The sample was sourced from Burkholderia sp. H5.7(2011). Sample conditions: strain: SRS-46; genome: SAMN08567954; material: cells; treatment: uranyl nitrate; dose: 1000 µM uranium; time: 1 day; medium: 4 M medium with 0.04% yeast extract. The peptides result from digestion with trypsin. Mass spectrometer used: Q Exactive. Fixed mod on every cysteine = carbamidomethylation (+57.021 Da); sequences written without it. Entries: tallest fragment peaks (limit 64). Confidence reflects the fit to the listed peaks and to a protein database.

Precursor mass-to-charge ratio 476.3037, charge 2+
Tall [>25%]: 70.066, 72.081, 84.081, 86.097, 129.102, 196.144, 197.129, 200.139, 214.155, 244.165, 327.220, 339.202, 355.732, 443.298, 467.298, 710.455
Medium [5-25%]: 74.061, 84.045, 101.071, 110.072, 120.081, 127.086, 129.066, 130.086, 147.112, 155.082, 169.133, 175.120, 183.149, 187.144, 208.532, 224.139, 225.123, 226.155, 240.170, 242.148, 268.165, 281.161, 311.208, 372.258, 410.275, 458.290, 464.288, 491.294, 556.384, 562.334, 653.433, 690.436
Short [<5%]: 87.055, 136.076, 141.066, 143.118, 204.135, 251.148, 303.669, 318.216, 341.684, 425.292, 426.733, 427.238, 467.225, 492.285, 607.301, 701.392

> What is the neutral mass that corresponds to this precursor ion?
950.593 Da = 2 × (m/z − 1.00728).

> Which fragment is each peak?
ion	m/z
y1	147.112
y2	244.165
y3	372.258
y4	443.298
y5	556.384
y6	653.433
y6^2	327.220
y7	710.455
y7^2	355.732
b2	242.148
y1-H2O	129.102
y1-NH3	130.086
y2-H2O	226.155
b2-H2O	224.139
b2-NH3	225.123
b3-H2O	281.161
b5-H2O	491.294
b5-NH3	492.285
b6-H2O	562.334
b7-H2O	690.436
a1	101.071
a2	214.155
precursor-H2O^2	467.298
internal GP-CO	127.086
internal GP	155.082
internal AK	200.139
internal IGP	268.165
internal GPIA	339.202
internal PIAK	410.275
P immonium	70.066
Q-NH3 immonium	84.045
K-NH3 immonium	84.081
L/I immonium	86.097

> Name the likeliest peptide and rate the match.
QIGPIAKPK
Est. probability: 0.99